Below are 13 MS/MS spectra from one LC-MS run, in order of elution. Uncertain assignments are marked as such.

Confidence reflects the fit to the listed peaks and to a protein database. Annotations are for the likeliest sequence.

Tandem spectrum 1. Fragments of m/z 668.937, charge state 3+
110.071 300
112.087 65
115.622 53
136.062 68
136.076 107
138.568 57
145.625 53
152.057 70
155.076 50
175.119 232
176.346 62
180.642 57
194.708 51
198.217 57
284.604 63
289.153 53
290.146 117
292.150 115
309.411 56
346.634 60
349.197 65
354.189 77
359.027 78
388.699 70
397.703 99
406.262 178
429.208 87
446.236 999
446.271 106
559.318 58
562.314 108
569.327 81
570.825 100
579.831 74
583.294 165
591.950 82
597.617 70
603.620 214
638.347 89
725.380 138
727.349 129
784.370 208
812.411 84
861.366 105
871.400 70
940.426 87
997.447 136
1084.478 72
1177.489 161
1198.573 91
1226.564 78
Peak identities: 175.119 is y1 +R, 446.236 is y4 +PSS, 583.294 is y5 +H, 292.150 is y5 2+, 727.349 is y7 +GS, 784.370 is y8 +G, 871.400 is y9 +S, 406.262 is b1 +[TMTpro]-T, 569.327 is b2 +Y, 429.208 is y4-NH3, 940.426 is y10-H3PO4, 997.447 is y11-H3PO4, 1084.478 is y12-H3PO4, 638.347 is b3-H3PO4, 725.380 is b4-H3PO4, 812.411 is b5-H3PO4, 110.071 is imm. H, 112.087 is imm. R-NH3, 136.076 is imm. Y
Interpretation: [TMTpro]-TYS[Phospho]SSGS[Phospho]SGGSHPSSR (possible, 55%); alternatively [TMTpro]-TYSS[Phospho]SGS[Phospho]SGGSHPSSR (unlikely, 30%); alternatively [TMTpro]-TYSSS[Phospho]GS[Phospho]SGGSHPSSR (unlikely, 5%)

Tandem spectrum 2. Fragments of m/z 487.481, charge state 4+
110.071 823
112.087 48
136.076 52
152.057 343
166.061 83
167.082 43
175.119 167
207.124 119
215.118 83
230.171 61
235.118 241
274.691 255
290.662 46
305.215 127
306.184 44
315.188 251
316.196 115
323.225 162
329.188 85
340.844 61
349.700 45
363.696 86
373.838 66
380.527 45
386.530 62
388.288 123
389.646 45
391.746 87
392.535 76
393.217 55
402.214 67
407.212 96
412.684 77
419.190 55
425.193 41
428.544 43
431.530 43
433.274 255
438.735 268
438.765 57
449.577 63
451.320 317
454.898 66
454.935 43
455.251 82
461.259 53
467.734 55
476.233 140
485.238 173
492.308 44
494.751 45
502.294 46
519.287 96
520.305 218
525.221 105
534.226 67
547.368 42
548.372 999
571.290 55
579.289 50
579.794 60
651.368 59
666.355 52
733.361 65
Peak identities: 451.320 is y1 +K[TMTpro], 548.372 is y2 +P, 274.691 is y2 2+, 391.746 is y4 2+ +PH, 433.274 is b1 +[TMTpro]-Q, 520.305 is b2 +S, 329.188 is b3 2+ +H, 412.684 is b4 2+ +S[Phospho], 502.294 is b2-H2O, 363.696 is b4-H3PO4 2+, 407.212 is b5-H3PO4 2+, 534.226 is b7-H3PO4 2+, 492.308 is a2, 207.124 is int. PH-CO, 235.118 is int. PH, 110.071 is imm. H, 305.215 is tag ion
Interpretation: [TMTpro]-QSHS[Phospho]SSS[Phospho]PHPK[TMTpro] (likely, 70%); alternatively [TMTpro]-QSHS[Phospho]SS[Phospho]SPHPK[TMTpro] (unlikely, 15%)

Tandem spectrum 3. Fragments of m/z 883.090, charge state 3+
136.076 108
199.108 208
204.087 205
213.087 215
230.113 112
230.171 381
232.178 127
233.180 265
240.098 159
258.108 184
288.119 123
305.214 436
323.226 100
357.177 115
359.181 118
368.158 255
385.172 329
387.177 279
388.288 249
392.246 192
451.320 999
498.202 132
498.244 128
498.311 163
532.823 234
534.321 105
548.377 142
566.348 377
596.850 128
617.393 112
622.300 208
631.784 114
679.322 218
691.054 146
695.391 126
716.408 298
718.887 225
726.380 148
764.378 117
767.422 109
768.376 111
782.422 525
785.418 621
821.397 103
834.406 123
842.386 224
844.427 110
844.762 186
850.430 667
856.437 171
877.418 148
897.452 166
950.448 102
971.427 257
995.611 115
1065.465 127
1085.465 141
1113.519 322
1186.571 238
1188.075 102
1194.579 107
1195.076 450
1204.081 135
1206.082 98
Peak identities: 451.320 is y1 +K[TMTpro], 566.348 is y2 +D, 695.391 is y3 +E, 782.422 is y4 +S, 897.452 is y5 +D, 1113.519 is y7 +SE, 392.246 is b1 +[TMTpro]-S, 995.611 is b4 +GK[TMTpro]N, 498.311 is b4 2+, 532.823 is b5-H3PO4 2+, 596.850 is b6-H3PO4 2+, 718.887 is b8-H3PO4 2+, 850.430 is precursor-H3PO4 3+, 877.418 is precursor-NH3 3+, 305.214 is tag ion
Interpretation: [TMTpro]-SGK[TMTpro]NS[Phospho]QEDSEDSEDK[TMTpro] (confident, 99%)
Modified residues: a TMTpro tag on the N-terminus, a TMTpro tag on K3, phosphorylation on S5 and a TMTpro tag on K15
Monoisotopic mass: 2646.2480 Da
Residues whose order the peaks leave open: G2-N4, S5-D8, S9-E10

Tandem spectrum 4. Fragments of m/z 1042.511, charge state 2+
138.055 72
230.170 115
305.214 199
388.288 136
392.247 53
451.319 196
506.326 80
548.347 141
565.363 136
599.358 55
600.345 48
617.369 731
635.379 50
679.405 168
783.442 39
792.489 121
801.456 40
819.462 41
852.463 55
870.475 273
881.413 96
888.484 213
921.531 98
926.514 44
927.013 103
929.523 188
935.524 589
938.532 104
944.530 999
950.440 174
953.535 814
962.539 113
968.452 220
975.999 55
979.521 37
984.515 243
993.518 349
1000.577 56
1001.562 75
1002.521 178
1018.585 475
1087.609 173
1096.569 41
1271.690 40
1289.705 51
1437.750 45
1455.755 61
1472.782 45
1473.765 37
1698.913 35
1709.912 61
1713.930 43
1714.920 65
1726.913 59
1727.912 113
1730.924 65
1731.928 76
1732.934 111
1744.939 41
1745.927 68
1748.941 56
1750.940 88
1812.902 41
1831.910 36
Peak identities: 451.319 is y1 +K[TMTpro], 565.363 is y2 +N, 679.405 is y3 +N, 792.489 is y4 +L, 921.531 is y5 +E, 1018.585 is y6 +P, 392.247 is b1 +[TMTpro]-S, 548.347 is b2 +R, 1000.577 is y6-H2O, 1001.562 is y6-NH3, 1087.609 is y7-H3PO4, 1271.690 is y9-H3PO4, 617.369 is b3-H3PO4, 801.456 is b5-H3PO4, 881.413 is b5-H2O, 968.452 is b6-H3PO4, 993.518 is precursor-H3PO4 2+, 305.214 is tag ion
Interpretation: [TMTpro]-SRS[Phospho]PSS[Phospho]PELNNK[TMTpro] (likely, 80%); alternatively [TMTpro]-SRSPS[Phospho]S[Phospho]PELNNK[TMTpro] (unlikely, 15%)

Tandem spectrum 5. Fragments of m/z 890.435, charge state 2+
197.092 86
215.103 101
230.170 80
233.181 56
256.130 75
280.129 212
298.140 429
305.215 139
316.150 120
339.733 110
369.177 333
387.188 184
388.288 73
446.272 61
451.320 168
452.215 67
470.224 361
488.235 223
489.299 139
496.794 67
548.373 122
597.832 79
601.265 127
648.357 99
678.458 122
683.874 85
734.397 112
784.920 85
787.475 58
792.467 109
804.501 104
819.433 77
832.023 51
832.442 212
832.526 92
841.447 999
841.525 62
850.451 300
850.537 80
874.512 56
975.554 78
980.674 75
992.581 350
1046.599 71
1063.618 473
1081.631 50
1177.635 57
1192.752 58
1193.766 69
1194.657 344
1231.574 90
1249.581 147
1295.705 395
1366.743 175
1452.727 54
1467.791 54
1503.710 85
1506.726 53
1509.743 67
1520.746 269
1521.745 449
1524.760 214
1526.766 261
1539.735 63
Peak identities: 451.320 is y1 +K[TMTpro], 678.458 is y3 +AR, 215.103 is b2 +[Acetyl]-AT, 316.150 is b3 +T, 387.188 is b4 +A, 488.235 is b5 +T, 804.501 is y5-H3PO4, 992.581 is y7-H3PO4, 496.794 is y7-H3PO4 2+, 1063.618 is y8-H3PO4, 1194.657 is y9-H3PO4, 597.832 is y9-H3PO4 2+, 1295.705 is y10-H3PO4, 648.357 is y10-H3PO4 2+, 1366.743 is y11-H3PO4, 683.874 is y11-H3PO4 2+, 1467.791 is y12-H3PO4, 734.397 is y12-H3PO4 2+, 784.920 is y13-H3PO4 2+, 197.092 is b2-H2O, 298.140 is b3-H2O, 369.177 is b4-H2O, 470.224 is b5-H2O, 601.265 is b6-H2O, 1231.574 is b13-H3PO4, 841.447 is precursor-H3PO4 2+, 305.215 is tag ion
Interpretation: [Acetyl]-ATTATMATSGS[Phospho]ARK[TMTpro] (probable, 85%); alternatively [Acetyl]-ATTATMATS[Phospho]GSARK[TMTpro] (unlikely, 10%)
Modified residues: acetylation on the N-terminus, phosphorylation on S11 and a TMTpro tag on K14
Monoisotopic mass: 1778.8559 Da
Residues whose order the peaks leave open: A1-T2, M6-S11, A12-R13

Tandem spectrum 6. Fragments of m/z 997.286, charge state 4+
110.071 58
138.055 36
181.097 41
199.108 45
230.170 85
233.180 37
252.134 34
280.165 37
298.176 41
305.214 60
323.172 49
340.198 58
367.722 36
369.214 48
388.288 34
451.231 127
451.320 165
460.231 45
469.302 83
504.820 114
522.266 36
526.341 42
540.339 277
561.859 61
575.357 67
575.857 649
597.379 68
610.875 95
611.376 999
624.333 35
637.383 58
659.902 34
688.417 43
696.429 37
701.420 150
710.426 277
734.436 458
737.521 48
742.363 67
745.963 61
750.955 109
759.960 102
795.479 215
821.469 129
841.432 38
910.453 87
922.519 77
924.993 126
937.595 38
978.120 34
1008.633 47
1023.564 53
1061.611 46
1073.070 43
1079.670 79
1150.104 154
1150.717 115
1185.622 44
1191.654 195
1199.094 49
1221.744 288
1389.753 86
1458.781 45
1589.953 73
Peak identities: 451.320 is y1 +K[TMTpro], 637.383 is y3 +GE, 734.436 is y4 +P, 367.722 is y4 2+, 821.469 is y5 +S, 922.519 is y6 +T, 1023.564 is y7 +T, 1191.654 is y9 +PA, 1389.753 is y11 +PT, 1199.094 is y21 2+, 737.521 is b1 +[TMTpro]-K[TMTpro], 937.595 is b3 +AE, 469.302 is b3 2+, 1008.633 is b4 +A, 504.820 is b4 2+, 1079.670 is b5 +A, 540.339 is b5 2+, 1150.717 is b6 +A, 575.857 is b6 2+, 1221.744 is b7 +A, 611.376 is b7 2+, 659.902 is b8 2+ +P, 710.426 is b9 2+ +T, 759.960 is b10 2+ +V, 1589.953 is b11 +A, 795.479 is b11 2+, 1458.781 is y12-H3PO4, 924.993 is y16-H3PO4 2+, 1073.070 is y19-H3PO4 2+, 1150.104 is y21-H3PO4 2+, 1185.622 is y22-H3PO4 2+, 701.420 is b9-H2O 2+, 750.955 is b10-H2O 2+, 181.097 is int. PT-H2O, 199.108 is int. PT, 252.134 is int. PGP, 280.165 is int. PTV-H2O, 298.176 is int. PTV, 323.172 is int. APGP, 369.214 is int. APTV, 451.231 is int. PGPAQ, 110.071 is imm. H, 305.214 is tag ion
Interpretation: [TMTpro]-K[TMTpro]AEAAAAPTVAPGPAQPGHVS[Phospho]PTPATTSPGEK[TMTpro] (probable, 95%)
Modified residues: a TMTpro tag on the N-terminus, a TMTpro tag on K1, phosphorylation on S21 and a TMTpro tag on K32
Monoisotopic mass: 3985.1132 Da
Residues whose order the peaks leave open: A2-E3, P12-S21, P22-T23, P24-A25, G30-E31

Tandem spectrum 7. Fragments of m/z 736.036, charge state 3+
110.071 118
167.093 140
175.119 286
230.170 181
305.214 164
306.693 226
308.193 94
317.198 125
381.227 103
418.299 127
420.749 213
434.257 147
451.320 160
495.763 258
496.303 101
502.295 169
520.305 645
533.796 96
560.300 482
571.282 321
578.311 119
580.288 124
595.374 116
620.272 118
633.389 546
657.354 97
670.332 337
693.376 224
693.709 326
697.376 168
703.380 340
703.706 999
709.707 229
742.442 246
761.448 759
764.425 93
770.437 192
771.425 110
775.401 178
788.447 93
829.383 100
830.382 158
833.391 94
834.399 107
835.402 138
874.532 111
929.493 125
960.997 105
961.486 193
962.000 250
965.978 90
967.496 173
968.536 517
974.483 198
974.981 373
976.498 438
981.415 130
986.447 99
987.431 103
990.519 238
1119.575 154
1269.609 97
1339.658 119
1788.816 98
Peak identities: 175.119 is y1 +R, 520.305 is b3 +[TMTpro]-AGS, 633.389 is b4 +L, 761.448 is b5 +Q, 874.532 is b6 +L, 771.425 is y7-H3PO4, 929.493 is y9-H3PO4, 502.295 is b3-H2O, 703.380 is precursor-H3PO4 3+, 305.214 is tag ion
Interpretation: [TMTpro]-AGSLQLSSMSAGNSS[Phospho]LRR (possible, 45%); alternatively [TMTpro]-AGSLQLSSMSAGNS[Phospho]SLRR (possible, 40%); alternatively another sequence or form (unlikely, 15%)

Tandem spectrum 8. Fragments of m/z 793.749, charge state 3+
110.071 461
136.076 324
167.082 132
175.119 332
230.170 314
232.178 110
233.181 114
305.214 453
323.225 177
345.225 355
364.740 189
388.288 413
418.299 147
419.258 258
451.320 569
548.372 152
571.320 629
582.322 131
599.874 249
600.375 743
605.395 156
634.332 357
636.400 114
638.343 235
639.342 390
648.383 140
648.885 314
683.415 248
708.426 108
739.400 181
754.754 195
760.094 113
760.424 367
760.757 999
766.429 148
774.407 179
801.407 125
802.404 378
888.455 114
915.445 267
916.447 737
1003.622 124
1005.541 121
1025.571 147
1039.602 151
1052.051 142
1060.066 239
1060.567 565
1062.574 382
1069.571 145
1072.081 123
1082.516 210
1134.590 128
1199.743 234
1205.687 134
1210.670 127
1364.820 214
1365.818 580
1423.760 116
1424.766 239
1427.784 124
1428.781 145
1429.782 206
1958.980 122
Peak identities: 175.119 is y1 +R, 345.225 is y3 +GL, 571.320 is y5 +PE, 1003.622 is y6 +K[TMTpro], 1199.743 is y8 +PV, 600.375 is y8 2+, 419.258 is b1 +[TMTpro]-N, 582.322 is b2 +Y, 639.342 is b3 +G, 802.404 is b4 +Y, 916.447 is b5 +N, 1365.818 is y10-H3PO4, 683.415 is y10-H3PO4 2+, 1082.516 is b7-H3PO4, 774.407 is a4, 888.455 is a5, 136.076 is imm. Y, 305.214 is tag ion
Interpretation: [TMTpro]-NYGYNPS[Phospho]PVK[TMTpro]PEGLR (confident, 99%)
Modified residues: a TMTpro tag on the N-terminus, phosphorylation on S7 and a TMTpro tag on K10
Monoisotopic mass: 2378.2281 Da
Residues whose order the peaks leave open: P6-S7, P8-V9, P11-E12, G13-L14

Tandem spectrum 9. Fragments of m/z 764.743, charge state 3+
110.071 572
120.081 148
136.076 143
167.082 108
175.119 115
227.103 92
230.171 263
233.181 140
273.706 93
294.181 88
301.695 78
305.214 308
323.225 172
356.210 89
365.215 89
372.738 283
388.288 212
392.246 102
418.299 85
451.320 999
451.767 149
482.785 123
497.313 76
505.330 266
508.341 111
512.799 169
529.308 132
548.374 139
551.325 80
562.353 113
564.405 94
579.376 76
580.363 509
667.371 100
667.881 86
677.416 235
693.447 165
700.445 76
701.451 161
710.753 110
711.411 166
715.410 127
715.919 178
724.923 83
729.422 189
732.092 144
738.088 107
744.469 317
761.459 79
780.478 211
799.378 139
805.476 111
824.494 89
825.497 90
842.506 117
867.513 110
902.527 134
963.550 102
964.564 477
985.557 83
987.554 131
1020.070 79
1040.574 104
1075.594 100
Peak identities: 451.320 is y1 +K[TMTpro], 580.363 is y2 +E, 693.447 is y3 +I, 780.478 is y4 +S, 867.513 is y5 +S, 964.564 is y6 +P, 482.785 is y6 2+, 562.353 is y2-H2O, 1075.594 is y7-H2O, 744.469 is b4-H3PO4, 372.738 is b4-H3PO4 2+, 551.325 is b7-H3PO4 2+, 732.092 is precursor-H3PO4 3+, 305.214 is tag ion
Interpretation: [TMTpro]-RITS[Phospho]PLM[Oxidation]EPSSIEK[TMTpro] (probable, 95%)
Modified residues: a TMTpro tag on the N-terminus, phosphorylation on S4, oxidation on M7 and a TMTpro tag on K14
Monoisotopic mass: 2291.2093 Da
Residues whose order the peaks leave open: R1-E8

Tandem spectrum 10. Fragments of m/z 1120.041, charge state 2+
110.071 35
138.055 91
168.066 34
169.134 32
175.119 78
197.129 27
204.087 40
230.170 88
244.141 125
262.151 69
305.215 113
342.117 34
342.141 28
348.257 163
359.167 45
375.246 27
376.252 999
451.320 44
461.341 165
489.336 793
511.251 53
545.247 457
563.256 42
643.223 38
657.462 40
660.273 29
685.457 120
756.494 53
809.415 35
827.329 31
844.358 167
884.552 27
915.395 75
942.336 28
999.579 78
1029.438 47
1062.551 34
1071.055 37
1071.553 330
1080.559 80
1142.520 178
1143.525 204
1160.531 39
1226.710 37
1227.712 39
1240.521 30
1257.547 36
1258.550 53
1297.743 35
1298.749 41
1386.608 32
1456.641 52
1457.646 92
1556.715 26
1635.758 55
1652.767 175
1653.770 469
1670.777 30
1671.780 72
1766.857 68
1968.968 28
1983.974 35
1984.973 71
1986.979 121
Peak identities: 175.119 is y1 +R, 342.117 is y2 +S[Phospho], 643.223 is y4 +WD, 942.336 is y7 +PSD, 376.252 is b1 +[TMTpro]-A, 489.336 is b2 +I, 685.457 is b4 +PV, 756.494 is b5 +A, 884.552 is b6 +Q, 999.579 is b7 +D, 1226.710 is b9 +LN, 1297.743 is b10 +A, 244.141 is y2-H3PO4, 359.167 is y3-H3PO4, 545.247 is y4-H3PO4, 660.273 is y5-H3PO4, 844.358 is y7-H3PO4, 915.395 is y8-H3PO4, 1029.438 is y9-H3PO4, 1142.520 is y10-H3PO4, 1257.547 is y11-H3PO4, 1456.641 is y13-H3PO4, 1652.767 is y15-H3PO4, 348.257 is a1, 461.341 is a2, 657.462 is a4, 1071.055 is precursor-H3PO4 2+, 169.134 is int. PV-CO, 197.129 is int. PV, 511.251 is int. PVAQD, 305.215 is tag ion, 1143.525 is y10-H3PO4 isotope, 1227.712 is b9 isotope, 1258.550 is y11-H3PO4 isotope, 1298.749 is b10 isotope, 1457.646 is y13-H3PO4 isotope
Interpretation: [TMTpro]-AIPVAQDLNAPSDWDS[Phospho]R (confident, 99%)
Modified residues: a TMTpro tag on the N-terminus and phosphorylation on S16
Monoisotopic mass: 2238.0643 Da
Residues whose order the peaks leave open: P3-V4, L8-N9, P11-D13, W14-D15

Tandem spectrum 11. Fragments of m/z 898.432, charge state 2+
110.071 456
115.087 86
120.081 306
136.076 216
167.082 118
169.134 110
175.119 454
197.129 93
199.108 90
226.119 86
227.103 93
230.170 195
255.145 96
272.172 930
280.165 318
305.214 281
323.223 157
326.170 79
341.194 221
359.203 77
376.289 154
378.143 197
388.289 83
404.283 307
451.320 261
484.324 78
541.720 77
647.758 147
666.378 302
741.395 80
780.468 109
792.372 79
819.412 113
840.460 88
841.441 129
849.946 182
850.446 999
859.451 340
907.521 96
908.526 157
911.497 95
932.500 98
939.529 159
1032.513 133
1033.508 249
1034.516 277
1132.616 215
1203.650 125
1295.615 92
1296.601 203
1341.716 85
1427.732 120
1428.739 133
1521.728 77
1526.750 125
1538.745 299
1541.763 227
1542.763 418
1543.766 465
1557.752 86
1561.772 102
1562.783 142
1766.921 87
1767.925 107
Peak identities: 175.119 is y1 +R, 272.172 is y2 +P, 404.283 is b1 +[TMTpro]-V, 666.378 is b3 +FD, 907.521 is b5 +LQ, 255.145 is y2-NH3, 341.194 is y3-H3PO4, 1032.513 is y9-H3PO4, 376.289 is a1, 120.081 is imm. F, 305.214 is tag ion
Interpretation: [TMTpro]-VFDLQFSTDS[Phospho]PR (likely, 65%); alternatively [TMTpro]-VFDLQFS[Phospho]TDSPR (unlikely, 25%); alternatively [TMTpro]-VFDLQFST[Phospho]DSPR (unlikely, 10%)

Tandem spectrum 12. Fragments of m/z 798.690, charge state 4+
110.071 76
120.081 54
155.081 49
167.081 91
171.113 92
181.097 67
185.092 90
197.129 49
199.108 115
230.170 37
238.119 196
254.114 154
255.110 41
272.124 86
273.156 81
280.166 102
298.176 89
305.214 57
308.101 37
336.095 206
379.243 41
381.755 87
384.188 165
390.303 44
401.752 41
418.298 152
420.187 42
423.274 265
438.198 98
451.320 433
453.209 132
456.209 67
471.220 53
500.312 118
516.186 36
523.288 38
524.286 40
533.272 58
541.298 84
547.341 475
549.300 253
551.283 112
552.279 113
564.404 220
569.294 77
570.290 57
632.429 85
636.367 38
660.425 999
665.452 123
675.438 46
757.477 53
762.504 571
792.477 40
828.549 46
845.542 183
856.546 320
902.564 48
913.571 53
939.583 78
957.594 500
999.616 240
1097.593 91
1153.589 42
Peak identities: 451.320 is y1 +K[TMTpro], 564.404 is y2 +L, 665.452 is y3 +T, 762.504 is y4 +P, 381.755 is y4 2+, 1097.593 is y7 +PGT[Phospho], 549.300 is y7 2+, 418.298 is b1 +[TMTpro]-I, 547.341 is b2 +E, 660.425 is b3 +I, 757.477 is b4 +P, 856.546 is b5 +V, 957.594 is b6 +T, 845.542 is y5-H3PO4, 423.274 is y5-H3PO4 2+, 902.564 is y6-H3PO4, 999.616 is y7-H3PO4, 500.312 is y7-H3PO4 2+, 939.583 is b6-H2O, 390.303 is a1, 632.429 is a3, 828.549 is a5, 155.081 is int. PG, 167.081 is int. PS-H2O, 171.113 is int. TP-CO, 181.097 is int. TP-H2O, 185.092 is int. PS, 197.129 is int. PV, 199.108 is int. TP, 254.114 is int. PSS-H2O, 272.124 is int. PSS, 280.166 is int. PVT-H2O, 298.176 is int. PVT, 336.095 is int. PGT[Phospho], 384.188 is int. PTGQ, 456.209 is int. PSSPS, 471.220 is int. PTGQS, 569.294 is int. PSSPSI, 570.290 is int. PTGQSV, 305.214 is tag ion
Interpretation: [TMTpro]-IEIPVTPTGQSVPSSPSIPGT[Phospho]PTLK[TMTpro] (confident, 99%)
Modified residues: a TMTpro tag on the N-terminus, phosphorylation on T21 and a TMTpro tag on K25
Monoisotopic mass: 3190.7387 Da
Residues whose order the peaks leave open: P7-I18, P19-T21

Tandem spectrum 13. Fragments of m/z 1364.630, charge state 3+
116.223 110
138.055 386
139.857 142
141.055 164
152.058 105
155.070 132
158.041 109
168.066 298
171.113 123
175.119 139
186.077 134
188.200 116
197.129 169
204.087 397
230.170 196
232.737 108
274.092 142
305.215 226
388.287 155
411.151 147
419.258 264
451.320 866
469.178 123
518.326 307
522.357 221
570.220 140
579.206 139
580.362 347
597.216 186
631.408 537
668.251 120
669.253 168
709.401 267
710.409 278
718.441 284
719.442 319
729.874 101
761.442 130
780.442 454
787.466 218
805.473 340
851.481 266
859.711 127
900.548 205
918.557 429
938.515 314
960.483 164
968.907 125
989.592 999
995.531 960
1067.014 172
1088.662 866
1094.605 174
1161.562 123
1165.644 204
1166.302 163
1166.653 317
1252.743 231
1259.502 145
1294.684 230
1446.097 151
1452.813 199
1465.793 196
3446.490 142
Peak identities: 451.320 is y1 +K[TMTpro], 580.362 is y2 +E, 709.401 is y3 +E, 780.442 is y4 +A, 851.481 is y5 +A, 938.515 is y6 +S, 995.531 is y7 +G, 1094.605 is y8 +V, 1165.644 is y9 +A, 1294.684 is y10 +E, 419.258 is b1 +[TMTpro]-N, 518.326 is b2 +V, 631.408 is b3 +L, 718.441 is b4 +S, 805.473 is b5 +S, 918.557 is b6 +L, 989.592 is b7 +A, 1088.662 is b8 +V, 787.466 is b5-H2O, 900.548 is b6-H2O, 171.113 is int. AV, 305.215 is tag ion
Interpretation: [TMTpro]-NVLSSLAVYAEDS[Phospho]EPES[Phospho]DGEAGIEAVGSAAEEK[TMTpro] (possible, 55%); alternatively [TMTpro]-NVLSSLAVY[Phospho]AEDS[Phospho]EPESDGEAGIEAVGSAAEEK[TMTpro] (unlikely, 25%); alternatively [TMTpro]-NVLSSLAVY[Phospho]AEDSEPES[Phospho]DGEAGIEAVGSAAEEK[TMTpro] (unlikely, 20%)

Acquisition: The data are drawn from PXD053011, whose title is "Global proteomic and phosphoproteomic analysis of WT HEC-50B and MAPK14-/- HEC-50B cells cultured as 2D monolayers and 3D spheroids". Sampled organism(s): Homo sapiens. Conditions of this sample: strain: HEC-50B; material: cells; time: 12 days culture; extract: phosphopeptides (Fe-NTA enrichment); mixed conditions: wild type and MAPK14 knockout, 2D monolayer and 3D spheroid; fraction: 2. The digest was prepared with trypsin. Mass spectrometer: Orbitrap Exploris 480. Fragmentation method: HCD.